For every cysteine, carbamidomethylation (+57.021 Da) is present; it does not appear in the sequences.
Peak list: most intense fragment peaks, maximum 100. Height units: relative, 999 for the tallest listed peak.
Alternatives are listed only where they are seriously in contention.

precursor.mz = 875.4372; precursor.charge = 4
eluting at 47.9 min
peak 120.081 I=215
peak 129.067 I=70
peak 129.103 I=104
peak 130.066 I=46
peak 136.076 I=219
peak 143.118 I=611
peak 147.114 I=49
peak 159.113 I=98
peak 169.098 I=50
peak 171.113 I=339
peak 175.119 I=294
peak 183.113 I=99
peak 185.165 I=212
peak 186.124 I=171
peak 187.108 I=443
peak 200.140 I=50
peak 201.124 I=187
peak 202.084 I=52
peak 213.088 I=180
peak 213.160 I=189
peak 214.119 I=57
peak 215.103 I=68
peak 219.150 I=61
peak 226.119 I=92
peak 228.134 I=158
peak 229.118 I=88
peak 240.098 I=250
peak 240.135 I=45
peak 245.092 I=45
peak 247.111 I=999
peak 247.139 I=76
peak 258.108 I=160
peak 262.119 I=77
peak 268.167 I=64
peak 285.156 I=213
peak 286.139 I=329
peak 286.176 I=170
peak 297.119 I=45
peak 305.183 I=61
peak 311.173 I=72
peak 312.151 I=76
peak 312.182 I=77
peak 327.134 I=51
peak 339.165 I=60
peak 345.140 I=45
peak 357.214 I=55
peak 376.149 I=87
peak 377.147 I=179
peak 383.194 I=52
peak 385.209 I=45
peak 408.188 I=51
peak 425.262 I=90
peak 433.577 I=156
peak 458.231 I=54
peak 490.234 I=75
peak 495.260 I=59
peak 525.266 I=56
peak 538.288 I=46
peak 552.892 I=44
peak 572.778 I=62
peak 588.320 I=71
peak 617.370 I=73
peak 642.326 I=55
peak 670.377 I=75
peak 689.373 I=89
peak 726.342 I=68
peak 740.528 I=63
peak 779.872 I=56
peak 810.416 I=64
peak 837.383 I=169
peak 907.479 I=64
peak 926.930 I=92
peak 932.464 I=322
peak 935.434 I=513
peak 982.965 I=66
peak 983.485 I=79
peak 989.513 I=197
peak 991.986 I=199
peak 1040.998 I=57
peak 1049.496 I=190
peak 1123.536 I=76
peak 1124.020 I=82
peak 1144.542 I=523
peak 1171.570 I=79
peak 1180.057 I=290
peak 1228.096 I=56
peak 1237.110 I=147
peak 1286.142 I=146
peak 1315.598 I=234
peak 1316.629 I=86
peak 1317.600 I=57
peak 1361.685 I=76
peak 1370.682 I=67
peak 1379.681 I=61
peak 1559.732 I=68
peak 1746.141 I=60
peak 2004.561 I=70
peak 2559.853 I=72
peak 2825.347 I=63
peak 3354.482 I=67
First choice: GIDVEQVSVVINFDLPVDKDGNPDNETYLHR at M+1 (90%)
PTMs: none; Molecular formula: C153H237N41O53; Bond coverage: 18 of 30; Neutral mass: 3497.720 Da (M+1 peak); Order not fixed by the main ion series: G1-I2, E5-V9, V10-I11, N12-F13, P16-V17, K19-D20, G21-N22, P23-D24, N25-E26
Fragment ions:
ion	m/z
imm. F	120.081
imm. Y	136.076
a2	143.118
VS-28 internal	159.113
VS-18 internal	169.098
b2	171.113
y1	175.119
VI-28 internal	185.165
VS internal	187.108
QV-28 internal	200.140
ID-28 internal	201.124
PD internal	213.088
VI internal	213.160
DV internal	215.103
QV internal	228.134
ID internal	229.118
EQ-18 internal	240.098
EQ internal	258.108
NF internal	262.119
VSV-18 internal	268.167
b3	286.139
VSV internal	286.176
y2	312.182
NET internal	345.140
a4	357.214
NFD internal	377.147
b4	385.209
y3	425.262
INFD internal	490.234
y9(2+)	572.778
y4	588.320
y5	689.373
y13(2+)	779.872
y14(2+)	837.383
y16-17(2+)	926.930
y7	932.464
y16(2+)	935.434
y17-18(2+)	982.965
y17-17(2+)	983.485
y17(2+)	991.986
y18-17(2+)	1040.998
y18(2+)	1049.496
y9	1144.542
y20(2+)	1180.057
y21-17(2+)	1228.096
y22(2+)	1286.142
y11	1315.598
y24-17(2+)	1370.682

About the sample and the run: Species sampled: Homo sapiens. Enzymatic digestion was performed using trypsin. Frag. method: HCD.